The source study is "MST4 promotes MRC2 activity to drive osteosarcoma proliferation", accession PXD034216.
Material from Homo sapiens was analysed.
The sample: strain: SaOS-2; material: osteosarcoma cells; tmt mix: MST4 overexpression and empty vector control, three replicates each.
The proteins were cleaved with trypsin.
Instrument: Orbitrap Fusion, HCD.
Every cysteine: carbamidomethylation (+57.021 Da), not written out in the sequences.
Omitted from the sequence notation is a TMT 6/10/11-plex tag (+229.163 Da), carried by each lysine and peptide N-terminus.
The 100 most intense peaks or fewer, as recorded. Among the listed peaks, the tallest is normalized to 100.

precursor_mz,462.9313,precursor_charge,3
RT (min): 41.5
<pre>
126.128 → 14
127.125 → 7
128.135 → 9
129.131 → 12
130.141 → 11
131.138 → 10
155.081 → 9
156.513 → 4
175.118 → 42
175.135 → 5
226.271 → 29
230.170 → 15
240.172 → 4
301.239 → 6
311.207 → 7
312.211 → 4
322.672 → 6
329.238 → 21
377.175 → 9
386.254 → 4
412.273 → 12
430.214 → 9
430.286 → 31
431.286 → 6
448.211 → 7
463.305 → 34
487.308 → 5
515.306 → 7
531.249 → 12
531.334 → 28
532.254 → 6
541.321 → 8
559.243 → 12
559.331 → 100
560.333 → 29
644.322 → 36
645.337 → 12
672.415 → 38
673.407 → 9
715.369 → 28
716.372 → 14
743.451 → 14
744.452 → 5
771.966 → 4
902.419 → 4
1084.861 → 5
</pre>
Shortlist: {"VTELALT[-18.0106]ASDR": 0.90}
Calculated mass: 1385.7717 Da
Precursor error: +0.2 ppm
Matched intensity: 78%
Backbone bonds with an ion: 9 of 10
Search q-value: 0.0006
From protein: DNA-dependent protein kinase catalytic subunit (PRKDC, P78527)
Observed mass: 1385.772 Da
Annotated peaks:
| m/z | ion |
|---|---|
| 126.13 | reporter ion |
| 127.13 | reporter ion |
| 128.14 | reporter ion |
| 129.13 | reporter ion |
| 130.14 | reporter ion |
| 131.14 | reporter ion |
| 155.08 | int. T[-18.0106]A |
| 175.12 | y1 |
| 230.17 | tag ion |
| 301.24 | a1 |
| 322.67 | y6++ |
| 329.24 | b1 |
| 377.18 | y3 |
| 412.27 | b2-H2O |
| 430.29 | b2 |
| 431.29 | b2 isotope |
| 448.21 | y4 |
| 531.25 | y5 |
| 531.33 | a3 |
| 532.25 | y5 isotope |
| 541.32 | b3-H2O |
| 559.33 | b3 |
| 560.33 | b3 isotope |
| 644.32 | y6 |
| 672.42 | b4 |
| 715.37 | y7 |
| 716.37 | y7 isotope |
| 743.45 | b5 |
| 744.45 | b5 isotope |